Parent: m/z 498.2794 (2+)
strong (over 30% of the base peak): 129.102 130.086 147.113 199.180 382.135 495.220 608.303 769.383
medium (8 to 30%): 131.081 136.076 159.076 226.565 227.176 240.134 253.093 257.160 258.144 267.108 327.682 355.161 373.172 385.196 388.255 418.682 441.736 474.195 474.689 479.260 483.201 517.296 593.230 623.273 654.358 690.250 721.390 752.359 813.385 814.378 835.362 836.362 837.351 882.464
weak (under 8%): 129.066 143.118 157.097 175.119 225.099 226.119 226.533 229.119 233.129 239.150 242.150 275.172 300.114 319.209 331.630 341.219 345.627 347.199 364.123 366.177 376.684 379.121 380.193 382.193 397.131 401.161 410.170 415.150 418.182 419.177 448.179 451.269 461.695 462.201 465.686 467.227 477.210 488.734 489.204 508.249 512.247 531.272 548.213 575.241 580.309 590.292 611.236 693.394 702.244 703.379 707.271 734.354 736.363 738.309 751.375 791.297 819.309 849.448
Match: LIDHEIQK (confidence 0.99)
Chemical formula: C44H74N12O14; Calculated monoisotopic mass: 994.5447 Da; Share of listed intensity explained: 63%; From protein: ATP-dependent zinc metalloprotease FtsH (ftsH, H9UAJ7); Protein's organism: Fervidobacterium pennivorans; Residues whose order the peaks leave open: none
Peaks accounted for:
129.102  y1-H2O
130.086  y1-NH3
147.113  y1
199.180  a2
225.099  int. DH-CO
227.176  b2
229.119  int. ID
240.134  b4^2+
242.150  int. IQ
253.093  int. DH
257.160  y2-H2O
258.144  y2-NH3
267.108  int. HE
275.172  y2
327.682  y5^2+
364.123  int. DHE-H2O
366.177  int. IDH
376.684  y6-NH3^2+
380.193  int. HEI
382.135  int. DHE
385.196  y6^2+
388.255  y3
441.736  y7^2+
451.269  a4
479.260  b4
495.220  int. IDHE
508.249  int. HEIQ
517.296  y4
580.309  a5
590.292  b5-H2O
608.303  b5
654.358  y5
693.394  a6
703.379  b6-H2O
721.390  b6
751.375  y6-H2O
752.359  y6-NH3
769.383  y6
849.448  b7
882.464  y7

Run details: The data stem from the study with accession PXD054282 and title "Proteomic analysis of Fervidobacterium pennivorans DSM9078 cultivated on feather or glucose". The sample derives from Fervidobacterium pennivorans DSM 9078. Conditions of this sample: strain: DSM 9078; genome: CP003260. Digestion enzyme: trypsin. Acquired on Orbitrap Exploris 480.